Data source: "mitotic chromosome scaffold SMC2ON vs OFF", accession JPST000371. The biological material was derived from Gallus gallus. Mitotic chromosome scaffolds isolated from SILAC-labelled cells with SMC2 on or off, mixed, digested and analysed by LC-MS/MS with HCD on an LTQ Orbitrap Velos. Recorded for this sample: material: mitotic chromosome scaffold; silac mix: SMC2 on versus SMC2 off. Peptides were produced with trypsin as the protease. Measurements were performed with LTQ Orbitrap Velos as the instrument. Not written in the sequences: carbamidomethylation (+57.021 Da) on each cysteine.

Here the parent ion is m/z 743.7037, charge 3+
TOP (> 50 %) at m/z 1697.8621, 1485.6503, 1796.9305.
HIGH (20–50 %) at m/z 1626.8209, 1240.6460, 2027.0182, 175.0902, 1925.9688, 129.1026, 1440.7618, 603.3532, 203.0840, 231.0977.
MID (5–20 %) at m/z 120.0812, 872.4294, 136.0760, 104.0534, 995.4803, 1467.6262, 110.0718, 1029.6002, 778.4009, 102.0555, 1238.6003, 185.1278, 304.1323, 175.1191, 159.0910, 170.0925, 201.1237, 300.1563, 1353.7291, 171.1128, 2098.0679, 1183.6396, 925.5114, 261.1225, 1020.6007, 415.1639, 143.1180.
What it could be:
- MATEVAADSLGEEWK(+8.01)GYVVR(+10.01): 99%
Mass error: -0.4 ppm | Intensity explained: 67% | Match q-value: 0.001 | Residues the ladder does not order: E12-K15, G16-V19
Explained peaks:
y15: 1697.8621
y16: 1796.9305
y14: 1626.8209
y10: 1240.6460
y18: 2027.0182
a2: 175.0902
y17: 1925.9688
y12: 1440.7618
y5: 603.3532
b2: 203.0840
int(TE): 231.0977
immonium Y: 136.0760
immonium M: 104.0534
y13²⁺: 778.4009
immonium E: 102.0555
y1: 185.1278
b3: 304.1323
immonium W: 159.0910
int(SL): 201.1237
int(EVA): 300.1563
y11: 1353.7291
int(VA): 171.1128
y19: 2098.0679
y9: 1183.6396
b4-H2O: 415.1639
int(VA-CO): 143.1180